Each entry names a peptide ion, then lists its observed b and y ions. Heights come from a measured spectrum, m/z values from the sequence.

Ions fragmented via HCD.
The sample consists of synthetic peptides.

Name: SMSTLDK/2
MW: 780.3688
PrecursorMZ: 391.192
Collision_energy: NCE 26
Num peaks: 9
147.113 90 y1
219.080 130 b2
262.140 190 y2
306.112 20 b3
347.676 20 y6^2
375.224 120 y3
476.271 90 y4
563.304 999 y5
694.344 90 y6

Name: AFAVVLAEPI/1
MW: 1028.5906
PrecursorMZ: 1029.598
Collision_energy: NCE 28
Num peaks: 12
132.102 50 y1
219.113 90 b2
229.155 430 y2
290.150 430 b3
358.197 50 y3
389.218 999 b4
488.287 889 b5
542.318 50 y5
601.371 779 b6
641.387 20 y6
672.408 699 b7
801.451 500 b8

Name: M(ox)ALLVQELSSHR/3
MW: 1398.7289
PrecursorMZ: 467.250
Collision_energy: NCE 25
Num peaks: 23
175.119 90 y1
200.109 30 y3^2
219.080 270 b2
243.625 100 y4^2
300.167 150 y5^2
312.178 60 y2
332.164 240 b3
364.688 50 y6^2
399.210 210 y3
428.717 210 y7^2
445.248 220 b4
478.251 430 y8^2
486.242 999 y4
534.793 639 y9^2
544.316 220 b5
591.336 629 y10^2
599.326 430 y5
626.854 240 y11^2
672.375 90 b6
728.369 410 y6
801.417 170 b7
856.427 170 y7
955.496 60 y8

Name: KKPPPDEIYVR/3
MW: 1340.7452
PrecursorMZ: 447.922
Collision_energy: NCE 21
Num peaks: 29
129.102 170 b2^2
175.119 80 y1
219.129 60 y3^2
226.155 50 b4^2
257.197 90 b2
274.187 130 y2
274.681 70 b5^2
275.671 120 y4^2
332.195 210 b6^2
340.192 20 y5^2
354.250 30 b3
396.716 210 b7^2
437.251 919 y3
446.232 110 y7^2
451.303 30 b4
453.258 270 b8^2
494.759 180 y8^2
534.790 30 b9^2
543.285 999 y9^2
550.335 370 y4
584.324 20 b10^2
607.332 210 y10^2
663.382 30 b6
679.377 300 y5
792.425 100 b7
794.404 170 y6
891.457 60 y7
905.509 20 b8
988.510 10 y8

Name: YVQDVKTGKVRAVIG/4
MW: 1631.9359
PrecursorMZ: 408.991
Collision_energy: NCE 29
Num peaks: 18
189.123 946 y2
263.139 999 b2
376.580 315 y11^3
391.198 140 b3
450.785 245 y9^2
457.609 280 y13^3
482.281 561 b13^3
490.631 508 y14^3
506.225 280 b4
514.832 491 y10^2
515.330 298 y5
564.367 315 y11^2
614.398 298 y6
621.880 964 y12^2
685.909 701 y13^2
722.917 245 b13^2
799.515 105 y8
900.562 193 y9

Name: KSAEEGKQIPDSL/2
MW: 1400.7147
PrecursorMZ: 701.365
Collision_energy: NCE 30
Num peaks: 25
132.102 10 y1
216.134 50 b2
219.134 80 y2
287.171 20 b3
334.161 30 y3
416.214 50 b4
429.719 10 b8^2
431.214 999 y4
486.261 60 b9^2
534.788 40 b10^2
544.298 70 y5
545.257 60 b5
592.301 210 b11^2
602.278 40 b6
635.817 120 b12^2
672.356 10 y6
730.373 100 b7
857.473 90 y8
858.432 110 b8
971.516 719 b9
986.515 50 y9
1115.558 30 y10
1183.595 20 b11
1186.595 70 y11
1273.627 80 y12